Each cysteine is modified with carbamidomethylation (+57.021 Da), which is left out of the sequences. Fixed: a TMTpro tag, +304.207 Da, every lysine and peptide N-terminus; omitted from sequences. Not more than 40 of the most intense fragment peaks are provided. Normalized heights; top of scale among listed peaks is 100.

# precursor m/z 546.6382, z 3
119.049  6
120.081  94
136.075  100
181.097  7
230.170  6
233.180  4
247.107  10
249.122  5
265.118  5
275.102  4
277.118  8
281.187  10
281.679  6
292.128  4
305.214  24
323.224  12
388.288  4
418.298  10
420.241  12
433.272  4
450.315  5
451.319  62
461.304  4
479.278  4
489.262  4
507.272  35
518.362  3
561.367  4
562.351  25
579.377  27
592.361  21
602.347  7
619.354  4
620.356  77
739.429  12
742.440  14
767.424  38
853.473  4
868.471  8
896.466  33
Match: N[+0.9840]SLFEYQK - 0.99
Formula: C63[13C]14H118N12[15N]4O22 | Share of listed intensity explained: 87% | Cleavages seen: 7 of 7 | From protein: Fibrinogen alpha chain (FGA, P02671) | Protein positions: 90-97 | Taxon: Homo sapiens | Precursor neutral mass: 1636.893 Da
Explained peaks:
ion	m/z
Imm-F	120.081
Imm-Y	136.075
int(FE-CO)	249.122
int(FE)	277.118
y2-NH3++	281.679
int(YQ)	292.128
whole tag	305.214
b1+	420.241
y1+	451.319
a2+	479.278
b2-H2O+	489.262
b2+	507.272
y2-H2O+	561.367
y2-NH3+	562.351
y2+	579.377
a3+	592.361
b3-H2O+	602.347
b3+	620.356
a4+	739.429
y3+	742.440
b4+	767.424
y4-H2O+	853.473
a5+	868.471
b5+	896.466

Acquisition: The sample derives from Homo sapiens. Proteins were subjected to digestion with trypsin. These are HCD spectra acquired on Orbitrap Exploris 480.